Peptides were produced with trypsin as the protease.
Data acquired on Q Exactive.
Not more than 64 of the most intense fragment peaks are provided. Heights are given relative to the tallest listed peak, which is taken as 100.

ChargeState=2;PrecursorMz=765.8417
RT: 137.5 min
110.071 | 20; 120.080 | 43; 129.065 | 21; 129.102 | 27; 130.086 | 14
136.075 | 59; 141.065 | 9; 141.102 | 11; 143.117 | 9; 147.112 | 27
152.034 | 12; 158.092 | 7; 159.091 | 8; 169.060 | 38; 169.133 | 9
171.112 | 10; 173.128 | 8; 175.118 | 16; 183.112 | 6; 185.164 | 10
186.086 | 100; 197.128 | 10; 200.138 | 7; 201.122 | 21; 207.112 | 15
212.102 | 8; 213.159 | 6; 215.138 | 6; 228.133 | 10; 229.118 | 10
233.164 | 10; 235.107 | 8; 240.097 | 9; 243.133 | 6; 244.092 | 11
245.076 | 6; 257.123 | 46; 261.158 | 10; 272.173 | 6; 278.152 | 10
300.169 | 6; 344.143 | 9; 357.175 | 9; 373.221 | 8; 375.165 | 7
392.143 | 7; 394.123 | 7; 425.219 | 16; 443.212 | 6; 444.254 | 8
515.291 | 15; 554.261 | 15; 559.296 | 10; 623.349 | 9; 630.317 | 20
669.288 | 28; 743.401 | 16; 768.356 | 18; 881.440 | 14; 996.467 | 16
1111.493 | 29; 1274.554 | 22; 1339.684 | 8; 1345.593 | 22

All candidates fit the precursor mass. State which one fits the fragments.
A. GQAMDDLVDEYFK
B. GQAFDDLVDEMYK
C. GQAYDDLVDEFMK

C, peptide GQAYDDLVDEFMK. The counts of b and y ions that match are 5 for A, 5 for B and 13 for C.

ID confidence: 99%
What each peak is: 147.112 [y1 +K]; 278.152 [y2 +M]; 425.219 [y3 +F]; 554.261 [y4 +E]; 669.288 [y5 +D]; 768.356 [y6 +V]; 881.440 [y7 +L]; 996.467 [y8 +D]; 1111.493 [y9 +D]; 1274.554 [y10 +Y]; 1345.593 [y11 +A]; 186.086 [b2 +GQ]; 257.123 [b3 +A]; 129.102 [y1-H2O]; 130.086 [y1-NH3]; 169.060 [b2-NH3]; 240.097 [b3-NH3]; 158.092 [a2]; 185.164 [int. LV-CO]; 201.122 [int. DL-CO]; 207.112 [int. AY-CO]; 213.159 [int. LV]; 229.118 [int. DL]; 235.107 [int. AY]; 245.076 [int. DE]; 344.143 [int. DDL]; 392.143 [int. DEF]; 394.123 [int. YDD]; 443.212 [int. DDLV]; 120.080 [imm(F)]; 136.075 [imm(Y)]